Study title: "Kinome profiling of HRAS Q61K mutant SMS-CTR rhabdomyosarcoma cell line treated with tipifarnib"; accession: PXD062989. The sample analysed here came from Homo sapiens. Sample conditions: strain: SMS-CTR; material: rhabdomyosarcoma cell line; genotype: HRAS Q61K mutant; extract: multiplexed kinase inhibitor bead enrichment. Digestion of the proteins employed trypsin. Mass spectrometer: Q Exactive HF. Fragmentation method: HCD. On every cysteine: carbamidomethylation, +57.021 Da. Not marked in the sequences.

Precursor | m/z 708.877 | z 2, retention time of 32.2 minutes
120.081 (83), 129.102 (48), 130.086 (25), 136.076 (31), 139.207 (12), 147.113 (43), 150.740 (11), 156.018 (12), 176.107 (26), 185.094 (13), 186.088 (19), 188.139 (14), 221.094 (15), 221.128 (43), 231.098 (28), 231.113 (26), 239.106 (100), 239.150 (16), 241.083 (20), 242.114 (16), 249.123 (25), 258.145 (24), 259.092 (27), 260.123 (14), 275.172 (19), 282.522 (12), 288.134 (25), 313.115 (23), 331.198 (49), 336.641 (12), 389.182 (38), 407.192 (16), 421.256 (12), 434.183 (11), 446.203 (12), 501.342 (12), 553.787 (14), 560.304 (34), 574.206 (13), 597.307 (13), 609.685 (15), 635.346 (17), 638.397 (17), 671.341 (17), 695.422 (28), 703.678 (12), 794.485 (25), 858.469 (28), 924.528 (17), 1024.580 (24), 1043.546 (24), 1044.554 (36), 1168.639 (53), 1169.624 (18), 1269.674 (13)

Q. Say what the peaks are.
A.
ion	m/z
y1+ +K	147.113
y2+ +Q	275.172
y4+ +LI	501.342
y5+ +H	638.397
y6+ +G	695.422
y7+ +V	794.485
y9+ +TE	1024.580
y11+ +GS	1168.639
y12+ +T	1269.674
y12++	635.346
b2+ +FT	249.123
y1-H2O+	129.102
y1-NH3+	130.086
y2-NH3+	258.145
b2-H2O+	231.113
b3-H2O+	288.134
a2+	221.128
int. GHLI	421.256
imm F	120.081

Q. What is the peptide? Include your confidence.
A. FTGSTEVGHLIQK - 99%